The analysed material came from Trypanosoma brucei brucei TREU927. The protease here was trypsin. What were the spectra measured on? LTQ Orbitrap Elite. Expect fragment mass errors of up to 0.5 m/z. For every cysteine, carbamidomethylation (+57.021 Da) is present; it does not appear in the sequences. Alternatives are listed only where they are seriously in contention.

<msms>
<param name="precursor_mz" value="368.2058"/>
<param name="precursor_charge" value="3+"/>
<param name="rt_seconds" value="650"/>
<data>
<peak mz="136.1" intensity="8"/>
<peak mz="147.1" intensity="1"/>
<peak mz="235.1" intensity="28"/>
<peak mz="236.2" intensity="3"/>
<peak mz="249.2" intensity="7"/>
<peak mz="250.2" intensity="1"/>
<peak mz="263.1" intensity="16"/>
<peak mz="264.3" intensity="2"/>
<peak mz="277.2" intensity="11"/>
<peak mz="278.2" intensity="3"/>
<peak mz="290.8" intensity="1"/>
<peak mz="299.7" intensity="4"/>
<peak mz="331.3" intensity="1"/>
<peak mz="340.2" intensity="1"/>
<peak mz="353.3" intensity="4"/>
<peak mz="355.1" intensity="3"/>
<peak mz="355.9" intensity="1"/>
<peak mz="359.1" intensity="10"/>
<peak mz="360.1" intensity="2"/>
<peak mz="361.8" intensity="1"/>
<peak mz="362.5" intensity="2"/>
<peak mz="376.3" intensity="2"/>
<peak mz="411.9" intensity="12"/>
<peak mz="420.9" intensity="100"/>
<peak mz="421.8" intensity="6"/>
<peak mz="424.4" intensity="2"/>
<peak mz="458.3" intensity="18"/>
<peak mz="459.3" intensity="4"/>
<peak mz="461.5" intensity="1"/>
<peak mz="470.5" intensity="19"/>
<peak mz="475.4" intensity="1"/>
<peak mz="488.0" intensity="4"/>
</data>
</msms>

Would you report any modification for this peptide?
No, none to report.

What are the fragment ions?
y_4^2 at 299.7, y_6^2 at 420.9, y_7^2 at 470.5, b_2 at 263.1, b_3 at 376.3, a_2 at 235.1

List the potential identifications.
YVLEWHKK
Reliability: almost certain, 99%

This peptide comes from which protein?
Uncharacterized protein (Tb09.160.3800, Q38F25), residues 93 to 100.

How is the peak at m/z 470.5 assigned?
mz=470.5; ion=y_7^2; description=the last 7 residues (VLEWHKK), charge 2+

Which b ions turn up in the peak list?
b2 and b3.